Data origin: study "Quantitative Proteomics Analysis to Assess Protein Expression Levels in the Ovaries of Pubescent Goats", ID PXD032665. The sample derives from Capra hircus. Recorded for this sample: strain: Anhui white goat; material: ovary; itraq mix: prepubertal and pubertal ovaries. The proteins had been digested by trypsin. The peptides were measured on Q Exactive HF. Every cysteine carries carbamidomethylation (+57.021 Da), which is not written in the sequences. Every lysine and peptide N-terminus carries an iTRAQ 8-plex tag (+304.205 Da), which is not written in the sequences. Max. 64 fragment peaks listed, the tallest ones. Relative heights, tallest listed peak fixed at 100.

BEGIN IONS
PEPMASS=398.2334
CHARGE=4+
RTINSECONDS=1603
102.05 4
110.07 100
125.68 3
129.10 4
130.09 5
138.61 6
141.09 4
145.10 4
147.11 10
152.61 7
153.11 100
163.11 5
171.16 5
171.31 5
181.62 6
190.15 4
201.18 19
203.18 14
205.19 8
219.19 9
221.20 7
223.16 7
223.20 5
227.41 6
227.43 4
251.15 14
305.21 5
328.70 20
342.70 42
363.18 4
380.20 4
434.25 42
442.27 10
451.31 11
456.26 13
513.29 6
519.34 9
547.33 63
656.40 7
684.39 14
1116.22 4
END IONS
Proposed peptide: ELHLNNNK [firm]
Formula: C55[13C]14H116N20[15N]2O20; Calculated mass: 1588.9147 Da; Mass error: -6.4 ppm; Intensity explained: 53%; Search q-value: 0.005; Neutral mass: 1588.904 Da; Order taken from the database: L4-N5
Explained peaks: 451.31 y1; 434.25 b1; 547.33 b2; 684.39 b3; 342.70 b3(2+); 456.26 b5(2+); 513.29 b6(2+); 519.34 a2; 656.40 a3; 251.15 internal-LH; 102.05 Imm-E; 110.07 Imm-H; 305.21 cleaved tag